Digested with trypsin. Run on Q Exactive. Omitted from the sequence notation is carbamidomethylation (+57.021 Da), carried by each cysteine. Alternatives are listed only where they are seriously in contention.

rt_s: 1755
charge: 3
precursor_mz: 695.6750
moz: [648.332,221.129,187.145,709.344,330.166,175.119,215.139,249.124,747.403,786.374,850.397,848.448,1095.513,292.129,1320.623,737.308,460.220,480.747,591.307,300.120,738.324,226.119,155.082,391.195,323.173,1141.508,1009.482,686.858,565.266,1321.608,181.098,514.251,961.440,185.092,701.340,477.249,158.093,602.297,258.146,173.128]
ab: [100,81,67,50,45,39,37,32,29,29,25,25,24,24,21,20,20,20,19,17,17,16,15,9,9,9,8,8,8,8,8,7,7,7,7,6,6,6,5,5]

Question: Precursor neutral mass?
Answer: First m/z − 1.00728, then × 3: 2084.003 Da.

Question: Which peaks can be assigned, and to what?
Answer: 175.119 y1 +R, 391.195 y3 +SE, 591.307 y5 +SL, 648.332 y6 +G, 747.403 y7 +V, 848.448 y8 +T, 1095.513 y10 +SC, 1320.623 y12 +PQ, 709.344 y13++ +P, 786.374 y15++ +PG, 215.139 b2 +TL, 330.166 b3 +D, 514.251 b5 +PS, 158.093 y1-NH3, 187.145 a2, 155.082 internal PG, 185.092 internal PS, 226.119 internal PQ, 258.146 internal TVG, 300.120 internal DPS, 323.173 internal PPQ, 477.249 internal PGPPQ

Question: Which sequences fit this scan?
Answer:
  TLDPSPGPPQSCTVGSLSER	near certain, 99%

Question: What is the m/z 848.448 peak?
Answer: m/z 848.448: y8, the last 8 residues (TVGSLSER), charge 1+.

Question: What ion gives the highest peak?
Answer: mz=648.332; ion=y6; description=the last 6 residues (GSLSER), charge 1+

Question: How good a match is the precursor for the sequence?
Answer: Error in ppm: +9.0 (calculated m/z 695.6688).

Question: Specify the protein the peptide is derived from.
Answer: 1-phosphatidylinositol 4,5-bisphosphate phosphodiesterase delta-3 (Plcd3, Q8K2J0), residues 538 to 557.